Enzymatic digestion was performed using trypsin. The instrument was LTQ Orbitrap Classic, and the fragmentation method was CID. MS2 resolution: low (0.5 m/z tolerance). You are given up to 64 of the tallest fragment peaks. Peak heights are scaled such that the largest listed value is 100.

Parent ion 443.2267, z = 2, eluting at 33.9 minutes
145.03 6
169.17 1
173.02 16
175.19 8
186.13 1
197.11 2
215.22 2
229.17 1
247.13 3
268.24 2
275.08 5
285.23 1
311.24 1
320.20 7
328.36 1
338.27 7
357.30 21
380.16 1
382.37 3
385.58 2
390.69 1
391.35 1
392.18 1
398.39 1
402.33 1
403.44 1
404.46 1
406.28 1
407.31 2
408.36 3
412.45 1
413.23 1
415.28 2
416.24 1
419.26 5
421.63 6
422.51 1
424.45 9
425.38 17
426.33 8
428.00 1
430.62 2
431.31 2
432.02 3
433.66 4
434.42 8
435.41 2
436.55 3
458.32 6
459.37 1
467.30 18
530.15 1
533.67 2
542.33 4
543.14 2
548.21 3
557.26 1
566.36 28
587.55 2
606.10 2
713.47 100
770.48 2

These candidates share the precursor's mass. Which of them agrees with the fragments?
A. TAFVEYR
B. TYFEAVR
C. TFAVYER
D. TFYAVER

Option A. The b and y ion matches total 10 for A, 3 for B, 5 for C and 3 for D.

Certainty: almost certain
Labelled peaks: {"y5": 713.47, "y4": 566.36, "y5++": 357.30, "y3": 467.30, "b2": 173.02, "y1": 175.19, "parent-H2O++": 434.42, "y2": 338.27, "b4": 419.26}